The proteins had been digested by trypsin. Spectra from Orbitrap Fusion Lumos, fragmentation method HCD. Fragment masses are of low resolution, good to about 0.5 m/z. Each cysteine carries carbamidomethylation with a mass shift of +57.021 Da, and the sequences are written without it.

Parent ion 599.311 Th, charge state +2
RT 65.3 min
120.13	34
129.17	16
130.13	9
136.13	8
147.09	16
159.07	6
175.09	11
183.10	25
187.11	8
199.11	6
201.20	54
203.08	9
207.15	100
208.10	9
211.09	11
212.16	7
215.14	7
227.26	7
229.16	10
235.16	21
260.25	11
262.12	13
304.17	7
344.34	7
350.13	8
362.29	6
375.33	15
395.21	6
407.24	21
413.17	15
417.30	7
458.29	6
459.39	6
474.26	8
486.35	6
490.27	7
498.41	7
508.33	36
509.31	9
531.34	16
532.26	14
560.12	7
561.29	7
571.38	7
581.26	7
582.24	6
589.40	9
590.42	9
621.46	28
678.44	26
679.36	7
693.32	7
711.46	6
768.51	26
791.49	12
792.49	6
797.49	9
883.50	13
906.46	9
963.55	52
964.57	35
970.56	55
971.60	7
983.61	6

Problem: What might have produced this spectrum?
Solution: SFGDIFGVIDK - 99%

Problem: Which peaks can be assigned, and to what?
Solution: y1 at 147.09 | y2 at 262.12 | y3 at 375.33 | y4 at 474.26 | y5 at 531.34 | y6 at 678.44 | y7 at 791.49 | y8 at 906.46 | y9 at 963.55 | b2 at 235.16 | b4 at 407.24 | y1-H2O at 129.17 | a2 at 207.15 | imm(F) at 120.13 | y6 M+1 at 679.36 | y7 M+1 at 792.49 | y9 M+1 at 964.57